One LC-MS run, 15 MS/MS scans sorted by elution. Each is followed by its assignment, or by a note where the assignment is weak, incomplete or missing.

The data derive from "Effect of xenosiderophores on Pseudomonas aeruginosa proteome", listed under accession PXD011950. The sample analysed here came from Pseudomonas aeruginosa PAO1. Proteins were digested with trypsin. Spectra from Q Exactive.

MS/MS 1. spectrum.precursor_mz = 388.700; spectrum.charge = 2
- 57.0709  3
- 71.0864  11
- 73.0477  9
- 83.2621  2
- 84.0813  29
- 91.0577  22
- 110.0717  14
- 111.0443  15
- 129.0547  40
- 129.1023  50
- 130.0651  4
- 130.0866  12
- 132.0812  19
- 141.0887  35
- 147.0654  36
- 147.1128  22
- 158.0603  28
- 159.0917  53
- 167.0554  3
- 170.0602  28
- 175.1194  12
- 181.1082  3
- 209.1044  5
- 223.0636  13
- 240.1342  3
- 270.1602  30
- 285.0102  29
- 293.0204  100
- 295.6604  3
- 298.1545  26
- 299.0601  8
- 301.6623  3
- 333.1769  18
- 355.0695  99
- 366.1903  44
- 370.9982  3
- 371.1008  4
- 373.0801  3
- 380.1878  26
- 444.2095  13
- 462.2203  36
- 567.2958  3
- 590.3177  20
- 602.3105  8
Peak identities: -
Peptide call: no peptide assigned
Measured neutral mass: 775.385 Da

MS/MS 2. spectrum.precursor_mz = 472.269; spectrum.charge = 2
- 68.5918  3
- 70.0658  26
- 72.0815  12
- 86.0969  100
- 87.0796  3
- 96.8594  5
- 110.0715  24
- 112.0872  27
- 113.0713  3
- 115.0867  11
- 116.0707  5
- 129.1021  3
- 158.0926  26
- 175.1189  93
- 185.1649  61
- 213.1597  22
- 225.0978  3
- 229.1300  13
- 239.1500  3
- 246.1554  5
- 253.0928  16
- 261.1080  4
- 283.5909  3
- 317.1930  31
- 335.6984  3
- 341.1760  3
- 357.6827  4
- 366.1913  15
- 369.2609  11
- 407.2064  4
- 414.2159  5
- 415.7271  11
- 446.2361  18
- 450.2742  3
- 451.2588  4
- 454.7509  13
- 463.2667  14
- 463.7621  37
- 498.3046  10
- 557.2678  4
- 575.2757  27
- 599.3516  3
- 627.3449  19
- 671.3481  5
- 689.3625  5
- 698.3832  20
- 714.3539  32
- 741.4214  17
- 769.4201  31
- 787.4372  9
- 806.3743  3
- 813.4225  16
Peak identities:
y1 +R 175.1189
y2 +A 246.1554
y3 +A 317.1930
y4 +E 446.2361
y5 +E 575.2757
y6^2 +R 366.1913
y7^2 +V 415.7271
b2 +IV 213.1597
b3 +R 369.2609
b4 +E 498.3046
b5 +E 627.3449
b6 +A 698.3832
b7 +A 769.4201
y1-NH3 158.0926
y2-NH3 229.1300
y5-H2O 557.2678
y6-NH3 714.3539
y6-NH3^2 357.6827
y7-NH3 813.4225
a2 185.1649
a5 599.3516
a7 741.4214
precursor-H2O^2 463.2667
Imm-V 72.0815
Imm-L/I 86.0969
Imm-R-NH3 112.0872
Peptide call: IVREEAAR
Confidence: 95%
PTMs: none
Formula: C39H70N14O13
Cleavages seen: 7 of 7
Measured neutral mass: 942.523 Da

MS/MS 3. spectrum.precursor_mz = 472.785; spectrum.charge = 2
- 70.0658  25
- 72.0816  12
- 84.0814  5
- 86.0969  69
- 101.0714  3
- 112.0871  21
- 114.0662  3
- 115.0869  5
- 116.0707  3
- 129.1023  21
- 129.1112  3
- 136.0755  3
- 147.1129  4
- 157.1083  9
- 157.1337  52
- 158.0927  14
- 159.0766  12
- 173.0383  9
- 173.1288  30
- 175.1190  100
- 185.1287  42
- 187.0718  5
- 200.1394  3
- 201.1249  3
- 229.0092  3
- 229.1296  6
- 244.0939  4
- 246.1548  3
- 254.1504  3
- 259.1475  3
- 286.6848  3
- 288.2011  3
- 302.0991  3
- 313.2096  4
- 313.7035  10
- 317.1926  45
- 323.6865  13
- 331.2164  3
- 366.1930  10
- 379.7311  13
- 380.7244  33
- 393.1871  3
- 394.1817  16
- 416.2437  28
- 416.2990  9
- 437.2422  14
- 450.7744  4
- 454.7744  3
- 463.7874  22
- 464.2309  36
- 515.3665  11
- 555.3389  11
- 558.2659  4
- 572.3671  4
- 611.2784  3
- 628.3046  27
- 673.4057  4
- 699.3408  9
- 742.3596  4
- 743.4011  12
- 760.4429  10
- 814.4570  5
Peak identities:
y1 +R 175.1190
y2 +R 331.2164
y5 +GAI 572.3671
y5^2 286.6848
y6 +T 673.4057
y7 +S 760.4429
y7^2 380.7244
y8^2 +A 416.2437
b2 +LA 185.1287
y1-H2O 157.1083
y1-NH3 158.0927
y2-H2O 313.2096
y5-NH3 555.3389
y8-NH3 814.4570
b3-H2O 254.1504
a2 157.1337
AS internal 159.0766
Imm-L/I 86.0969
Imm-R-NH3 112.0871
Peptide call: LASTGAIRR
Confidence: 90%
PTMs: none
Formula: C39H73N15O12
Cleavages seen: 6 of 8
Measured neutral mass: 943.555 Da

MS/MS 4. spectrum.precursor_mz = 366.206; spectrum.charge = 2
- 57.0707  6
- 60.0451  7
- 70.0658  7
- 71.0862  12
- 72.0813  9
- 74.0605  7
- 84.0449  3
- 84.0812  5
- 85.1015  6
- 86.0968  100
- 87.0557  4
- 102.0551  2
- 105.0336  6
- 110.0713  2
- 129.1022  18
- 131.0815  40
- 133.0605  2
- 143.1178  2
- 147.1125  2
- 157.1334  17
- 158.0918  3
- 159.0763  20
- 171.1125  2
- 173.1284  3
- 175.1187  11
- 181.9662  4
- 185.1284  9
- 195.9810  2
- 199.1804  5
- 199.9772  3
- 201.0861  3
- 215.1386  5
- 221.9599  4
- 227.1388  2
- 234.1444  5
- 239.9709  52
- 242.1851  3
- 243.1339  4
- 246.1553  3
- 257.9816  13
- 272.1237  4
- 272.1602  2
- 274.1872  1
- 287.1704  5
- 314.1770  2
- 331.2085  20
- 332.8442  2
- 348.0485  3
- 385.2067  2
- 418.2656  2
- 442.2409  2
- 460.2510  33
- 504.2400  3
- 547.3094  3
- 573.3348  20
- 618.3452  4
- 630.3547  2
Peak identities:
y1 +R 175.1187
y2 +V 274.1872
y3 +G 331.2085
y4 +E 460.2510
y5 +L 573.3348
y5^2 287.1704
b2 +SA 159.0763
b3 +L 272.1602
y1-NH3 158.0918
y4-H2O 442.2409
a1 60.0451
a2 131.0815
AL-CO internal 157.1334
AL internal 185.1284
LE-CO internal 215.1386
LE internal 243.1339
Imm-V 72.0813
Imm-E-H2O 84.0449
Imm-L/I 86.0968
Imm-E 102.0551
Peptide call: SALEGVR
Confidence: 80%
Lower-ranked matches: anything else, 20%
Measured neutral mass: 730.397 Da

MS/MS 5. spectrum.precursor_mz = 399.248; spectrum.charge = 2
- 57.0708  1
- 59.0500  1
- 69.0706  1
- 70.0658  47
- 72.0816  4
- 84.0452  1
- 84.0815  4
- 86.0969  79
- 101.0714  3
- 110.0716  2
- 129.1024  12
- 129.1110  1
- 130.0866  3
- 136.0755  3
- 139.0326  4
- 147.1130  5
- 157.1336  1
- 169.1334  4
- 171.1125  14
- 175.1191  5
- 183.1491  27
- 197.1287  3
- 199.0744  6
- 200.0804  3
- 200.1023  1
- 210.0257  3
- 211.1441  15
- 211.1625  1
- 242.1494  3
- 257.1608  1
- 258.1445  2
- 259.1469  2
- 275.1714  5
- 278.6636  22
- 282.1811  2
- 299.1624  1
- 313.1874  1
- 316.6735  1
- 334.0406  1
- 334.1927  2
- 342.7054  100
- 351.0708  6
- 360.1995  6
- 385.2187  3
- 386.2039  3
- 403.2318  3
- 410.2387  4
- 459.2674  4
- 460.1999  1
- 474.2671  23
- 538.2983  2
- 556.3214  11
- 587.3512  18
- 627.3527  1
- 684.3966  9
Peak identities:
y1 +K 147.1130
y2 +Q 275.1714
y3 +Q 403.2318
y4 +A 474.2671
y5 +L 587.3512
y6^2 +P 342.7054
b2 +LP 211.1441
y1-H2O 129.1024
y1-NH3 130.0866
y2-H2O 257.1608
y2-NH3 258.1445
y3-H2O 385.2187
y3-NH3 386.2039
y6-NH3^2 334.1927
a2 183.1491
AQ internal 200.1023
PLA internal 282.1811
LAQ internal 313.1874
PLAQ internal 410.2387
PLAQQ internal 538.2983
Imm-P 70.0658
Imm-Q-NH3 84.0452
Imm-K-NH3 84.0815
Imm-L/I 86.0969
Imm-Q 101.0714
Peptide call: LPLAQQK
Confidence: 98%
PTMs: none
Formula: C36H64N10O10
Cleavages seen: 6 of 6
Measured neutral mass: 796.481 Da
Probably co-isolated: IGAPVANR (2+, m/z 399.23): b2 171.1125, y1 175.1191, b3 242.1494, y3 360.1995, y4 459.2674, y5 556.3214, y6 627.3527

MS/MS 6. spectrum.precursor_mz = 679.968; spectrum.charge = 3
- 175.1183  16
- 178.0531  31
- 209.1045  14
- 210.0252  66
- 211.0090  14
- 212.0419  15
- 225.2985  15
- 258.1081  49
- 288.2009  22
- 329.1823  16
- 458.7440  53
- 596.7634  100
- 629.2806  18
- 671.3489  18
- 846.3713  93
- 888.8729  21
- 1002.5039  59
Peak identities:
y1 +R 175.1183
y10^2 596.7634
b8 846.3713
b16^2 888.8729
ADA internal 258.1081
Peptide call: GRGYEPADARQSDEDESR
Confidence: 60%
Lower-ranked matches: anything else, 40%
Measured neutral mass: 2036.882 Da

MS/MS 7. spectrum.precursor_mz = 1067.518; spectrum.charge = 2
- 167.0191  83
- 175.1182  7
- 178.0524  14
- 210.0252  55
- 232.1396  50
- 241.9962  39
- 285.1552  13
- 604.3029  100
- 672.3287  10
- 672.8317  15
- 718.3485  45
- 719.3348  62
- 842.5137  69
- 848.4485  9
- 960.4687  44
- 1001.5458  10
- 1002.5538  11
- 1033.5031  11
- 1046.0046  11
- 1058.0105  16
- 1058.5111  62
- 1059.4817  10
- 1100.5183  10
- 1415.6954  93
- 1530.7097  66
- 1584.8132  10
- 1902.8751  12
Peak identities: -
Peptide call: unknown
Measured neutral mass: 2133.021 Da
Several fragments fit a peptide of similar m/z: VNAVGYGESRPVADNATAEGR (2+, m/z 1067.02): y1 175.1182, y2 232.1396, b3 285.1552, y6 604.3029, y7 718.3485, b10 1033.5031, b14 1415.6954

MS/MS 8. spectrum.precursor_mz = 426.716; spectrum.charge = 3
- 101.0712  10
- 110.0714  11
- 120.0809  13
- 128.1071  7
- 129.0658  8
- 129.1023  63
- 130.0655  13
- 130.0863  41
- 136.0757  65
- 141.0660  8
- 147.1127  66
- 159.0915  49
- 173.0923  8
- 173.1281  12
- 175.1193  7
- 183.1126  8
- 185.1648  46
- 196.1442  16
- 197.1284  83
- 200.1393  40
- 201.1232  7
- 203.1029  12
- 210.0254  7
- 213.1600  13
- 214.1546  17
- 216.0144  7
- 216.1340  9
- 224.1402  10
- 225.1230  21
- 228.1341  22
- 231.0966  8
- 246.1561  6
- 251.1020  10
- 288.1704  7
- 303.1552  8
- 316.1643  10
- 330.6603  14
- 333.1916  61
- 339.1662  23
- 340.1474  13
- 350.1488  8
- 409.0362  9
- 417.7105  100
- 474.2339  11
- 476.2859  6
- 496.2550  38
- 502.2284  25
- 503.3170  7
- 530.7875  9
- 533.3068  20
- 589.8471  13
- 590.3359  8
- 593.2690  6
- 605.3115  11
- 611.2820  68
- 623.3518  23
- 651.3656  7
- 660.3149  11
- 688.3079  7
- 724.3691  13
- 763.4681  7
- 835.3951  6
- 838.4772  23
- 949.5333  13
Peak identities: -
Peptide call: no reliable match
Measured neutral mass: 1277.126 Da

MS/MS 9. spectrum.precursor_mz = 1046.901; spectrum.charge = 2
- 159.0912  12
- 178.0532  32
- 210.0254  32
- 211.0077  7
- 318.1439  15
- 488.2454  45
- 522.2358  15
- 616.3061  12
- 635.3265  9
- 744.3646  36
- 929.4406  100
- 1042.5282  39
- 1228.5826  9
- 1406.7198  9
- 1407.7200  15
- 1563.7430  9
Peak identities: -
Peptide call: unassigned
Measured neutral mass: 2091.787 Da

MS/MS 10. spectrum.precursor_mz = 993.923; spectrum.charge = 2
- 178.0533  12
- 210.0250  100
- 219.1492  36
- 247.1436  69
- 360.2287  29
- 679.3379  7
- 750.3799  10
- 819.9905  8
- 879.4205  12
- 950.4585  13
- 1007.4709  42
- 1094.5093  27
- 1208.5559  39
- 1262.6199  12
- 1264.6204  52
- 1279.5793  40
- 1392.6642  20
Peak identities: -
Peptide call: unidentified
Measured neutral mass: 1985.831 Da

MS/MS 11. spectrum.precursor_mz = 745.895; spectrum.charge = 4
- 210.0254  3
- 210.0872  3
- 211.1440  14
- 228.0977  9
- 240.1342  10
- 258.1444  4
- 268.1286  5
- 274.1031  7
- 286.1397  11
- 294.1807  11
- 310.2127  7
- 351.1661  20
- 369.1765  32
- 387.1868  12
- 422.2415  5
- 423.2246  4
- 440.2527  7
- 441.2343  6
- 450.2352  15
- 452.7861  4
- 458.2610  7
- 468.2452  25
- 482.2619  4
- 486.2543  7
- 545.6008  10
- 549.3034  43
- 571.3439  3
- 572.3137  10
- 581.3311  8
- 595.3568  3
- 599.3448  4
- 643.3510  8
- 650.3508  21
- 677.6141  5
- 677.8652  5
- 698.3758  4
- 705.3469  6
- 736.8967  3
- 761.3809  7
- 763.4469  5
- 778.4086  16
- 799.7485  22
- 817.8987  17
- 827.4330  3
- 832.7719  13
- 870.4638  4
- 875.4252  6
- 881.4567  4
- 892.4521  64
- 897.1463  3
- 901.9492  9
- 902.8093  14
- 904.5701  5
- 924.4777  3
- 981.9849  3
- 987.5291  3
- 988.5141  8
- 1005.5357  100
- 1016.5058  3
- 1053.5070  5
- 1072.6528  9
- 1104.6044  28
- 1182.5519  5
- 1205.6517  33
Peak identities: -
Peptide call: unknown
Measured neutral mass: 2979.551 Da
Several fragments fit a peptide of similar m/z: EGVTVLNQTPSAFK (2+, m/z 745.90): b3 286.1397, y2 294.1807, b4 387.1868, b5 486.2543, y5 549.3034, y6 650.3508, y7 778.4086, y8 892.4521, y9 1005.5357, y10 1104.6044, y11 1205.6517

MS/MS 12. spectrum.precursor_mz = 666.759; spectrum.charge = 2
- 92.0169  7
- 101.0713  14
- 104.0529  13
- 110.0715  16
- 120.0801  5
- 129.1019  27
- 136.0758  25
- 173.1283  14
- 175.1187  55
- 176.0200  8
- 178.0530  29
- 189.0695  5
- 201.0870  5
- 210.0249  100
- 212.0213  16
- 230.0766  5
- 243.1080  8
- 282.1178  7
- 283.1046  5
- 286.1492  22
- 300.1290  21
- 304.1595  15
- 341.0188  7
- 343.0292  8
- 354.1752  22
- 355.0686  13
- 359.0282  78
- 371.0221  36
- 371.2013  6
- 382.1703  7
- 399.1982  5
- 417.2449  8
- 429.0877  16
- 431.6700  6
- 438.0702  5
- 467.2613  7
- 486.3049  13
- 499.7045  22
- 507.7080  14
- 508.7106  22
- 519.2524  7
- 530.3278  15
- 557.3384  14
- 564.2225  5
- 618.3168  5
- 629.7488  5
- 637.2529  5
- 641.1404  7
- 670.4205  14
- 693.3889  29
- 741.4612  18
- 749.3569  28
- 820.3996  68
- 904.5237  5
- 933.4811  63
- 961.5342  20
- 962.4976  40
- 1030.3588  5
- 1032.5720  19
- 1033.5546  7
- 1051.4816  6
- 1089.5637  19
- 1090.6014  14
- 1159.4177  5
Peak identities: -
Peptide call: not identified
Measured neutral mass: 1331.503 Da
Several fragments fit a peptide of similar m/z: GGQGVIAMVTNER (2+, m/z 666.34): y1 175.1187, b3 243.1080, b4 300.1290, y2 304.1595, b5 399.1982, y4 519.2524, y5 618.3168, y6 749.3569, y7 820.3996, y8 933.4811

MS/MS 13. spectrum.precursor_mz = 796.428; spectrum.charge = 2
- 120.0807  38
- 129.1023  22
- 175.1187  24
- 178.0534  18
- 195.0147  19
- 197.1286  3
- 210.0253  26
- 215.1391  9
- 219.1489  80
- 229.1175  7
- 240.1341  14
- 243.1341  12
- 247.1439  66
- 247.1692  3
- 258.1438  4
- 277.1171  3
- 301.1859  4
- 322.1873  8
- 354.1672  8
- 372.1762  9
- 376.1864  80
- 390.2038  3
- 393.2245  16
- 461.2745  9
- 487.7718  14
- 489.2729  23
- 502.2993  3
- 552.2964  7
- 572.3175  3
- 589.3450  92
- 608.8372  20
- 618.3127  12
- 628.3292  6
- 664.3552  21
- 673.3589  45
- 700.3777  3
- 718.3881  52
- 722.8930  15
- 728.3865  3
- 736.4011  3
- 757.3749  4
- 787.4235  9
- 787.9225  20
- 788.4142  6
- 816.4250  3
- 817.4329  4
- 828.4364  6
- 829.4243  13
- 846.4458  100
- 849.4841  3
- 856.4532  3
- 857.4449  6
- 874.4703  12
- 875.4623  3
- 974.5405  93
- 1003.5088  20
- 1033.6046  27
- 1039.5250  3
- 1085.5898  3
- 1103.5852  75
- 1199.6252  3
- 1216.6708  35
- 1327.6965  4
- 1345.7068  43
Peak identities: -
Peptide call: unidentified
Measured neutral mass: 1590.841 Da

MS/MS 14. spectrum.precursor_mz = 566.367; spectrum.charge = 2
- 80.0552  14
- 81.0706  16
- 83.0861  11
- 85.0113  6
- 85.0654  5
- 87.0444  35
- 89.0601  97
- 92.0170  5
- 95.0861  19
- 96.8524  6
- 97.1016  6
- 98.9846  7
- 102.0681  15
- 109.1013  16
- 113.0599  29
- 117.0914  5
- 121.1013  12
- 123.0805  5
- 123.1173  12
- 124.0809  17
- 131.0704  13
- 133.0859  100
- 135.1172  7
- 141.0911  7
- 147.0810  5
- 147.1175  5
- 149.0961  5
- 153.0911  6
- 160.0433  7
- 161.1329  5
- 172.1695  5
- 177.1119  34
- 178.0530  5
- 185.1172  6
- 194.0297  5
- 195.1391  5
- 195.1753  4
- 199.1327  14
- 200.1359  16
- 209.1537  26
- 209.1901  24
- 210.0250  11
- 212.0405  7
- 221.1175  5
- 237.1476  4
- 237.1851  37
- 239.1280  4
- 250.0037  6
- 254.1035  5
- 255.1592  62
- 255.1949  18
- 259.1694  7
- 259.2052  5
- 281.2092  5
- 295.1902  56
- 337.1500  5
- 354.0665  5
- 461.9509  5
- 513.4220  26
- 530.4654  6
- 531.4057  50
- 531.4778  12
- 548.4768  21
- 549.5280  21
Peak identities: -
Peptide call: no reliable match
Measured neutral mass: 1130.719 Da

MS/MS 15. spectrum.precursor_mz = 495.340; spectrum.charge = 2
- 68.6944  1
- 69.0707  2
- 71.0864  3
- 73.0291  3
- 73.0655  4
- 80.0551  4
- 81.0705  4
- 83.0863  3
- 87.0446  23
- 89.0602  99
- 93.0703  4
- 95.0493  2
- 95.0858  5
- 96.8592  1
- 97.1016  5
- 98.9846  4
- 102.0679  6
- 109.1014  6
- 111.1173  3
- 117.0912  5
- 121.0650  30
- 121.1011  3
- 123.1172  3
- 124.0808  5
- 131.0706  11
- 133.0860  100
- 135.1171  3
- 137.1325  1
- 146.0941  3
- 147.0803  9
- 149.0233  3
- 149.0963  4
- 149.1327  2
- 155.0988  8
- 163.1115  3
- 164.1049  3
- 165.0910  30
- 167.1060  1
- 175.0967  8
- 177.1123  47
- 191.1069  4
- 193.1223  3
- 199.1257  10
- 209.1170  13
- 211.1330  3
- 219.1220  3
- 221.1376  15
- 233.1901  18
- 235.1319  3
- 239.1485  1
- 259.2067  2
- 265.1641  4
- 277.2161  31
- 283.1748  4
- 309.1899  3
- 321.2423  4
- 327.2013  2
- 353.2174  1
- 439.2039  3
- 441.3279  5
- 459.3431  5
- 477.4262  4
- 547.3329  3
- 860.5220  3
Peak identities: -
Peptide call: no confident match
Measured neutral mass: 988.665 Da